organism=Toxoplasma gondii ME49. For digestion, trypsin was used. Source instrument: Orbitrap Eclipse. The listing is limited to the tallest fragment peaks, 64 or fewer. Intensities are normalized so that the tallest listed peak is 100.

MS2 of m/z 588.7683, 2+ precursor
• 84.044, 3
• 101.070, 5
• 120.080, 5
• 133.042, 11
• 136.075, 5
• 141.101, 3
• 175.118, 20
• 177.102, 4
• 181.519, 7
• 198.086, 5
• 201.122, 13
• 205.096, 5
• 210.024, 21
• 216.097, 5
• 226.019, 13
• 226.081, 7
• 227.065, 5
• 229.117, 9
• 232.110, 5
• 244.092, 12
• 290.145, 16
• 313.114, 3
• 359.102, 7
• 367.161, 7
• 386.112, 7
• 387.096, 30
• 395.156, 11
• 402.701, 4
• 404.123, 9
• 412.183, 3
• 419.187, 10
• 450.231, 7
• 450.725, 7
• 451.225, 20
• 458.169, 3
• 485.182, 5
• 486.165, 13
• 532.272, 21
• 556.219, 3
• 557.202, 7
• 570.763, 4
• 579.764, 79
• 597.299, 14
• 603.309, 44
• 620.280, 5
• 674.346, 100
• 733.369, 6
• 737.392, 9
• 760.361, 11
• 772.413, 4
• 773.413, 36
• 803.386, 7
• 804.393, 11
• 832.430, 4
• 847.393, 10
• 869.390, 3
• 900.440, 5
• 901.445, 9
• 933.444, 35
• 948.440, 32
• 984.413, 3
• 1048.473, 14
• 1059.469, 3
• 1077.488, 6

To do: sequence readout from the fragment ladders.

The neutral mass of the precursor (m/z 588.7683, 2+) is 1175.522 Da.

Start at 19.018 (water plus a proton) and follow the y series from the C-terminus:
y1 175.118: +156.100 = R
y2 290.145: +115.027 = D
y3 419.187: +129.042 = E
y4 532.272: +113.085 = L/I
y5 603.309: +71.037 = A
y6 674.346: +71.037 = A
y7 773.413: +99.067 = V
y8 933.444: +160.031 = C(+57.02)
y9 1048.473: +115.029 = D
Subtract the last y ion from the whole peptide (MH+): 128.06 = Q

b series read N-terminus first; origin at a proton (1.007):
b2 244.092: +243.085 = maybe D + Q, or E + N, or G + W; order not shown
b3 404.123: +160.031 = C(+57.02)

With a calculated mass of 1175.524 Da, QDC(cam)VAALEDR is the matched peptide. Caveat: nothing in these steps tells L from I.

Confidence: high
Ion assignments: imm(E-H2O) at 84.04; a1 at 101.07; imm(C(cam)) at 133.04; y1 at 175.12; a2 at 216.10; b2-H2O at 226.08; b2-NH3 at 227.07; b2 at 244.09; y2 at 290.15; b3-H2O at 386.11; b3-NH3 at 387.10; b3 at 404.12; y3 at 419.19; b4-H2O at 485.18; b4-NH3 at 486.17; y4 at 532.27; b5-H2O at 556.22; b5-NH3 at 557.20; prec-H2O++ at 579.76; y5 at 603.31; y6 at 674.35; y7 at 773.41; y8 at 933.44; b9-H2O at 984.41; y9 at 1048.47
Likely also present: VETSYFSSTR (2+), giving b2 at 229.12; y4 at 450.23; y5 at 597.30; y6 at 760.36; y7 at 847.39; y8 at 948.44; y9 at 1077.49